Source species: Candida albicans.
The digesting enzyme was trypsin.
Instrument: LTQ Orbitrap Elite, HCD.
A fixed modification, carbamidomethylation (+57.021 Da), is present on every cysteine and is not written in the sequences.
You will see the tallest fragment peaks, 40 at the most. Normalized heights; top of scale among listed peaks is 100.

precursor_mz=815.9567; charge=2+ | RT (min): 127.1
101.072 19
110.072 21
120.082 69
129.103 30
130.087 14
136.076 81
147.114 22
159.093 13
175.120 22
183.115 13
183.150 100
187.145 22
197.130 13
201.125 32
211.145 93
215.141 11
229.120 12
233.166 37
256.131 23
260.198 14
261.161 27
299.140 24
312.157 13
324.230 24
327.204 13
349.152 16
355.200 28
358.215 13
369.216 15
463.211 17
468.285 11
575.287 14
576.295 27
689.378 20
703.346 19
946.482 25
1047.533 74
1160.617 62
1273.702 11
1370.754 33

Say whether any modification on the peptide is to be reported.
Negative.

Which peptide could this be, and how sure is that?
IFPIITEQIIQCR [99%]

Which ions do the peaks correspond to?
- Imm-Q, 101.072
- Imm-F, 120.082
- y(1), 175.120
- a(2), 233.166
- b(2), 261.161
- internal PII, 324.230
- b(3), 358.215
- y(3), 463.211
- y(4), 576.295
- y(5), 689.378
- y(7), 946.482
- y(8), 1047.533
- y(9), 1160.617
- y(10), 1273.702
- y(11), 1370.754

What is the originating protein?
Vacuolar protein sorting-associated protein 35 (VPS35, Q59T42), residues 266 to 278.

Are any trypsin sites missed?
No.